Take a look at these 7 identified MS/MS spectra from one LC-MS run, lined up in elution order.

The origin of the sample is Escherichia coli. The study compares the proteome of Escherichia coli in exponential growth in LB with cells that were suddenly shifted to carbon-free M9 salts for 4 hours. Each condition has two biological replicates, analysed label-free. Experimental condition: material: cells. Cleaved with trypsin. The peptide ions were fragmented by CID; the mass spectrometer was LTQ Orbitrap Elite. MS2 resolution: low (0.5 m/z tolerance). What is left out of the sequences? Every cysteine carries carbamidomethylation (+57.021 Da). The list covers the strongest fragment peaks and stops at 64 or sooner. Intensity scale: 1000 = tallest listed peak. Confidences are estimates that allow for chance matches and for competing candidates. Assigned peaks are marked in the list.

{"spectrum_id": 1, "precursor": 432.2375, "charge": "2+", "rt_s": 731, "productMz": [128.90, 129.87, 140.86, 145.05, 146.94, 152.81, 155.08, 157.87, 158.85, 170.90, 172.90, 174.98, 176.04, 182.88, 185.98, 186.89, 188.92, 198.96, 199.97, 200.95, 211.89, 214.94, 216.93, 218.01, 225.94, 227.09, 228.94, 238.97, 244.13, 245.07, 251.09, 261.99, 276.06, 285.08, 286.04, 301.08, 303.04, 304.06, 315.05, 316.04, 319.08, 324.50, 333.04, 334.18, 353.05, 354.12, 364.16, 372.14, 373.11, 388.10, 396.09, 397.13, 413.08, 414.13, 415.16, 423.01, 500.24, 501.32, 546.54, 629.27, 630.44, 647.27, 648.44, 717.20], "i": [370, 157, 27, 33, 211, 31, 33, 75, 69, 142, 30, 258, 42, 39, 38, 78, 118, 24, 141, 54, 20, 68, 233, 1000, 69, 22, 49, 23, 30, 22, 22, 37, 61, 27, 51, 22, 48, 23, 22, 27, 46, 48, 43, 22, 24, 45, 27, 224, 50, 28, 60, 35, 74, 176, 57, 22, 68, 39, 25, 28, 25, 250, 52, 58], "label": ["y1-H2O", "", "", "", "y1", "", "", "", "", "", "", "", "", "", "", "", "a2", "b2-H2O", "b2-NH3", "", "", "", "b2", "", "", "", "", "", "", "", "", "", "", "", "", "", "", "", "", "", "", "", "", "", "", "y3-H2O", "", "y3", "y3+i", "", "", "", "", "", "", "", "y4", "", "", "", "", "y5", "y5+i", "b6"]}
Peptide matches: {"TDFKPQK": "85%"}
Calculated mass: 862.4549 Da
Bond coverage: 4 of 6
Neutral mass: 862.460 Da

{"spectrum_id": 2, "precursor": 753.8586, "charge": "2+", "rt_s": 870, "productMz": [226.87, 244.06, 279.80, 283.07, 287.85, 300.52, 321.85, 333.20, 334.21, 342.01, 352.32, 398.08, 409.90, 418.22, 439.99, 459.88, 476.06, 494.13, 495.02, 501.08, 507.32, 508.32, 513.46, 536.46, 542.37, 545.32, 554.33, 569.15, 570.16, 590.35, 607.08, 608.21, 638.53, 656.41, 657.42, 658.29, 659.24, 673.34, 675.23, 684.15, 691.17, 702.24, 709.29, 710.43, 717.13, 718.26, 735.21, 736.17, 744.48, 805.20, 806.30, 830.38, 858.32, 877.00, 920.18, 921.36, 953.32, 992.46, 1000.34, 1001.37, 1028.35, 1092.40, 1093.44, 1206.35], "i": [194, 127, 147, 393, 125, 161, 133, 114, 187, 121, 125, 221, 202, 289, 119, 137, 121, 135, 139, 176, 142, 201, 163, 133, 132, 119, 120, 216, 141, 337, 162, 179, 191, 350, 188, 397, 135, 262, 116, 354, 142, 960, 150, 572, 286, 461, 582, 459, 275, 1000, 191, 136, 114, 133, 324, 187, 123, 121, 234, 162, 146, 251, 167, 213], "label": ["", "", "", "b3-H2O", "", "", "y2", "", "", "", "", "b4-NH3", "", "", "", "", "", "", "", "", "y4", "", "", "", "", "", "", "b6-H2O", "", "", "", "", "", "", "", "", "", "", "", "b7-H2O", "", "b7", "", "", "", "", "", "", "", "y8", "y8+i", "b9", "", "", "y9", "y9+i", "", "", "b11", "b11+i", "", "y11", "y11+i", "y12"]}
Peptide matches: {"GDKNTADGAAVNAM[Oxidation]R": "99%"}
Calculated mass: 1505.6893 Da
Bond coverage: 7 of 14
Neutral mass: 1505.703 Da

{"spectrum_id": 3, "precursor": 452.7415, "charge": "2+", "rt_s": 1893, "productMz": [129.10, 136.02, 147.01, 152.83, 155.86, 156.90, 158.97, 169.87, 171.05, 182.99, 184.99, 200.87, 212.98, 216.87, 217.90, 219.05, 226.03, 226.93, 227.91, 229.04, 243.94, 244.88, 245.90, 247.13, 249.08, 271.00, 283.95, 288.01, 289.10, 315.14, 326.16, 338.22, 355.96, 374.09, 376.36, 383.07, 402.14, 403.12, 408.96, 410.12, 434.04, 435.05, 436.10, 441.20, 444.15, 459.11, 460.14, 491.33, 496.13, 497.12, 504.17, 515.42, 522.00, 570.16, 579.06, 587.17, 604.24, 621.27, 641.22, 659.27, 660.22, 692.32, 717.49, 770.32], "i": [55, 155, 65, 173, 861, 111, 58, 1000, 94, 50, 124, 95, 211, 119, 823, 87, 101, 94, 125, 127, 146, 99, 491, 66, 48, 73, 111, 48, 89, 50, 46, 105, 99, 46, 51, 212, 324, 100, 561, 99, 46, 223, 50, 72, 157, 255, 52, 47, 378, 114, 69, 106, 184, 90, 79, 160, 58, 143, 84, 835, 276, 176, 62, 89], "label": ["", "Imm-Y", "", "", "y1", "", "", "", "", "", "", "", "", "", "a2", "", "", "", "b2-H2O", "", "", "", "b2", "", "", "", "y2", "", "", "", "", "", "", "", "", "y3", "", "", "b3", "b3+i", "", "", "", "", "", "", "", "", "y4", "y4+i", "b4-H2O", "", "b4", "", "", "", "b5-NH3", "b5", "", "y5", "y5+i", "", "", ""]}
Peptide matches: {"NMYIVKH": "99%"}
Calculated mass: 903.4637 Da
Bond coverage: 5 of 6
Neutral mass: 903.468 Da

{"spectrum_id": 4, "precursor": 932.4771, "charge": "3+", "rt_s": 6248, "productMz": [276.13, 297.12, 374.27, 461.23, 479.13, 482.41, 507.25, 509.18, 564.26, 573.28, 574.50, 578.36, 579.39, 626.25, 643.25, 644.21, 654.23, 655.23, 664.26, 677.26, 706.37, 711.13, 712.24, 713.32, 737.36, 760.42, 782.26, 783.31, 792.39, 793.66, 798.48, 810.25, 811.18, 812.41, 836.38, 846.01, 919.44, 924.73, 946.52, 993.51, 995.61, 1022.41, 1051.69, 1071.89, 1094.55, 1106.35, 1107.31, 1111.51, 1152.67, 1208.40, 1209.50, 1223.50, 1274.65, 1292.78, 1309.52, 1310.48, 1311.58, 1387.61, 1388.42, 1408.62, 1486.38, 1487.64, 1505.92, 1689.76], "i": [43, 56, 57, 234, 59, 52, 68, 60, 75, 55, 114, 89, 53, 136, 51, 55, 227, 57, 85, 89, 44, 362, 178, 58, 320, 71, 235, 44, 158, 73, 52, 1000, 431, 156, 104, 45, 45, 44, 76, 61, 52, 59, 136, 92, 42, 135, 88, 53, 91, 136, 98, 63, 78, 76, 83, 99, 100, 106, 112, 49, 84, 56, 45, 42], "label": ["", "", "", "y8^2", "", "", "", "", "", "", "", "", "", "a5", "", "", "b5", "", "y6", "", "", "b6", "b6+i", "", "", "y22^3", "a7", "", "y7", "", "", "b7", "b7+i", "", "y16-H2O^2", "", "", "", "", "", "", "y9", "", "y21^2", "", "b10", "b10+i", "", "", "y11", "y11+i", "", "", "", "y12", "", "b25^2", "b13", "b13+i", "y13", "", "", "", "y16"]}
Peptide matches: {"[Gln->pyro-Glu]-QIYEHGVPQAPLAVTGETEKTGTMVR": "90%"}
Calculated mass: 2794.3960 Da
Bond coverage: 13 of 25
Neutral mass: 2794.409 Da

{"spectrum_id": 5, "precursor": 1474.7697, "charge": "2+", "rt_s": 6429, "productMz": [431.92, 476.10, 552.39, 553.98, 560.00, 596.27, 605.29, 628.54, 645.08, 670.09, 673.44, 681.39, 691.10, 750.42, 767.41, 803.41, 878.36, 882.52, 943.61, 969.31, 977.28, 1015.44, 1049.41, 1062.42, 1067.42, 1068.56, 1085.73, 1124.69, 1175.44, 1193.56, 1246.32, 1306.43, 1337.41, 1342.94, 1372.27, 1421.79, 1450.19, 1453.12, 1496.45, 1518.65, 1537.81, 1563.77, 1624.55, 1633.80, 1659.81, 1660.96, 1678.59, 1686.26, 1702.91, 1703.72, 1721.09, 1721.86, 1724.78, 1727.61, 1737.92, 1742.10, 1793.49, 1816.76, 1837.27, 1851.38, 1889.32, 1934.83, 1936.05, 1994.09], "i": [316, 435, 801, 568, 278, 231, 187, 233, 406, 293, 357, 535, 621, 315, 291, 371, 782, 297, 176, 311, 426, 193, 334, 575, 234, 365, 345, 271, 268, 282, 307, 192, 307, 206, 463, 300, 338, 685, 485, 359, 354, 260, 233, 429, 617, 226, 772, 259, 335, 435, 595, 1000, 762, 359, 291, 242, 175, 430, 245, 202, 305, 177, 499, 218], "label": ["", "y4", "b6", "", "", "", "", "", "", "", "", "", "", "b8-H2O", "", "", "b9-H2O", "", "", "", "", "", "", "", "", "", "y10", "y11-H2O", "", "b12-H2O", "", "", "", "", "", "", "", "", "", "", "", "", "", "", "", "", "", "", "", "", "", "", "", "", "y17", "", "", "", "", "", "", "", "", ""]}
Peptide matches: {"[Gln->pyro-Glu]-QPGAQSSEQTTLPSGLQIGTGVRPVATER": "90%"}
Calculated mass: 2947.4999 Da
Bond coverage: 4 of 28
Neutral mass: 2947.525 Da

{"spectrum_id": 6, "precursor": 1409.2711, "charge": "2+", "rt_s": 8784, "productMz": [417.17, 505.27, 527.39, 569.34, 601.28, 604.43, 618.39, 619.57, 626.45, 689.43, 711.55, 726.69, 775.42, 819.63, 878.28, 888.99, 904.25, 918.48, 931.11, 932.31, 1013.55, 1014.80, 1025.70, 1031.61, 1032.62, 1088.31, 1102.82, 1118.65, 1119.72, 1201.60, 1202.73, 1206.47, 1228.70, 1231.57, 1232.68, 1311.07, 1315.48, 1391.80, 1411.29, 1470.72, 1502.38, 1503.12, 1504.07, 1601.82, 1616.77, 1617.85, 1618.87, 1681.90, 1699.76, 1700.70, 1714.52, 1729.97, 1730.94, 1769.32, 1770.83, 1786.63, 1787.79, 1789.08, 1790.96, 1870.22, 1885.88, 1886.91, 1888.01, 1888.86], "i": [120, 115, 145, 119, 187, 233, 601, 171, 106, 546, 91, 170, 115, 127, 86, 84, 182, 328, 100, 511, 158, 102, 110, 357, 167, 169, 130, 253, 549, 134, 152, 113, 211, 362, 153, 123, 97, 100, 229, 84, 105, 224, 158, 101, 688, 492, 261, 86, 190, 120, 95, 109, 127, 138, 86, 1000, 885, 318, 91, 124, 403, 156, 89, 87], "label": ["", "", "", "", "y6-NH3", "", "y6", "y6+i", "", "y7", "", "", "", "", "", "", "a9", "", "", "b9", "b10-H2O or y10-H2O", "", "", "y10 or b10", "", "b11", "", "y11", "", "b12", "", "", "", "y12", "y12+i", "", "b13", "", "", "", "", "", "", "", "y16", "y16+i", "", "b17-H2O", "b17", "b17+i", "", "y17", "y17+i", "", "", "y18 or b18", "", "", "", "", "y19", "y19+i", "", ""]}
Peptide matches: {"VGEALEYGIVGINTGIISNEVAPFGGIK": "90%"}
Calculated mass: 2816.4960 Da
Bond coverage: 8 of 27
Neutral mass: 2816.528 Da

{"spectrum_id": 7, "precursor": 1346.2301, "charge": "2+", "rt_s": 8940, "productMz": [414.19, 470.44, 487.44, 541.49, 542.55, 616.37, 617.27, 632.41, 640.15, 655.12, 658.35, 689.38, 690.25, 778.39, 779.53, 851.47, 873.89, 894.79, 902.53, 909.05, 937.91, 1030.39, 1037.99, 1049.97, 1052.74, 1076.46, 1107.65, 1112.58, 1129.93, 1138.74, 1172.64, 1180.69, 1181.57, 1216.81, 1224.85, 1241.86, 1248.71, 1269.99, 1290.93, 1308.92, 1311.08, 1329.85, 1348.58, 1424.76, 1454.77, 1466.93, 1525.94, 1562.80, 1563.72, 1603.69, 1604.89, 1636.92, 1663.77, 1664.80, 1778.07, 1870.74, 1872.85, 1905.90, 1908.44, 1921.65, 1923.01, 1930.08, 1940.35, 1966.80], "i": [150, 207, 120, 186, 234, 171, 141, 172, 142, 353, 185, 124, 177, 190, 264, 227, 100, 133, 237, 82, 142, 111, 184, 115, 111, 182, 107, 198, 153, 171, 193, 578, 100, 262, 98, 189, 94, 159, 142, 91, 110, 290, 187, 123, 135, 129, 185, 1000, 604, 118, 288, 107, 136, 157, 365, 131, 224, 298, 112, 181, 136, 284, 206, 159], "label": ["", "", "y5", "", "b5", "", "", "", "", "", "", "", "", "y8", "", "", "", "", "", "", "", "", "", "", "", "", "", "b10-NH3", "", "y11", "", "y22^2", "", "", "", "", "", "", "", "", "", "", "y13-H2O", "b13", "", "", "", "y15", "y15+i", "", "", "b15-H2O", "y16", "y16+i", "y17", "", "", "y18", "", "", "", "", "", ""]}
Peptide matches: {"FIAPLPFQNTPVVETMQYGALLGGK": "90%"}
Calculated mass: 2690.4142 Da
Bond coverage: 10 of 24
Neutral mass: 2690.446 Da